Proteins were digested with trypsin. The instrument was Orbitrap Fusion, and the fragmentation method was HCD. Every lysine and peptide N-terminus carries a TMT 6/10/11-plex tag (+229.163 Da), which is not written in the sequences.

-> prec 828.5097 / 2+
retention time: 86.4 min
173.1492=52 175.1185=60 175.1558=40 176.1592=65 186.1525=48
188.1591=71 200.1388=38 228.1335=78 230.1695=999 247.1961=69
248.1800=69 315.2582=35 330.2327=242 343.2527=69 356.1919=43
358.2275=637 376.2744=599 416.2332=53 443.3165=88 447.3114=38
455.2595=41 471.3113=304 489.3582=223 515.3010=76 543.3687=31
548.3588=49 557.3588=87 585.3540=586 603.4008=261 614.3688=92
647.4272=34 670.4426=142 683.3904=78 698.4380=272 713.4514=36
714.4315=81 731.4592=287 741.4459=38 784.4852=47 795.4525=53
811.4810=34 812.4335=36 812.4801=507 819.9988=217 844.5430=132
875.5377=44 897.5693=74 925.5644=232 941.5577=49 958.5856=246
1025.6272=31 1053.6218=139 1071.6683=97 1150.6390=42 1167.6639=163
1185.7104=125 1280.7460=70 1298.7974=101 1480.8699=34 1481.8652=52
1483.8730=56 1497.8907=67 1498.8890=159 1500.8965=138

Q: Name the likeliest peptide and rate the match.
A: QLNINIQNIK
P(correct): 0.99

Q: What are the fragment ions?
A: 200.1388 is internal LN-28; 228.1335 is internal LN; 230.1695 is tag ion; 330.2327 is a1; 356.1919 is internal NIQ; 358.2275 is b1; 376.2744 is y1; 443.3165 is a2; 455.2595 is internal LNIN; 471.3113 is b2; 489.3582 is y2; 557.3588 is a3; 585.3540 is b3; 603.4008 is y3; 670.4426 is a4; 698.4380 is b4; 713.4514 is y4-18; 714.4315 is y4-17; 731.4592 is y4; 784.4852 is a5; 795.4525 is b5-17; 812.4801 is b5; 819.9988 is parent-17(2+); 844.5430 is y5; 897.5693 is a6; 925.5644 is b6; 941.5577 is y6-17; 958.5856 is y6; 1025.6272 is a7; 1053.6218 is b7; 1071.6683 is y7; 1150.6390 is b8-17; 1167.6639 is b8; 1185.7104 is y8; 1280.7460 is b9; 1298.7974 is y9

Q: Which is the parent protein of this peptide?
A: Uncharacterized protein, isoform C (BEST:GM10035, Q7PLP5), residues 355 to 364; number of other genes with the same peptide: 4.

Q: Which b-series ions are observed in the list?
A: b1, b2, b3, b4, b5, b6, b7, b8 and b9.

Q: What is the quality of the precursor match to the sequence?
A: The error is -5.3 ppm, given a calculated m/z of 828.5141.